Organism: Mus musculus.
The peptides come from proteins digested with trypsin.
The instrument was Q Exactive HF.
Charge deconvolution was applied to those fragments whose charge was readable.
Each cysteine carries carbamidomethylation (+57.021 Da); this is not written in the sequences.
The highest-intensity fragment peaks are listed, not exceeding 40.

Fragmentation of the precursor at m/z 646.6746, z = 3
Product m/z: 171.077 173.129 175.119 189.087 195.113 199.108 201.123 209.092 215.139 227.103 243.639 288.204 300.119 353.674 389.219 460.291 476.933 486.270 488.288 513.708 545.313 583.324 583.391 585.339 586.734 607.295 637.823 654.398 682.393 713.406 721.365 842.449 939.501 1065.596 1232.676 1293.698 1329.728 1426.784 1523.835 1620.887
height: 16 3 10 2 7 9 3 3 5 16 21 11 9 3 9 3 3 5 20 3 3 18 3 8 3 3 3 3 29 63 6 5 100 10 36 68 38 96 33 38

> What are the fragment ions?
175.119 is y_1 +R; 545.313 is y_5; 713.406 is y_7 +PA; 842.449 is y_8 +E; 939.501 is y_9 +P; 1232.676 is y_12 +PPV; 1329.728 is y_13 +P; 1426.784 is y_14 +P; 1523.835 is y_15 +P; 1620.887 is y_16 +P; 189.087 is b_2 +ST; 171.077 is b_2-H2O; 300.119 is b_3-H2O; 195.113 is PP internal; 199.108 is EP-CO internal; 209.092 is EP-H2O internal; 227.103 is EP internal; 389.219 is PPPP internal; 486.270 is PPPPP internal; 488.288 is PPPPV internal; 583.324 is PPPPPP internal; 585.339 is PPPPPV internal

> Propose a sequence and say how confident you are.
- STEPPPPPPVPEPANAGKR [very strong]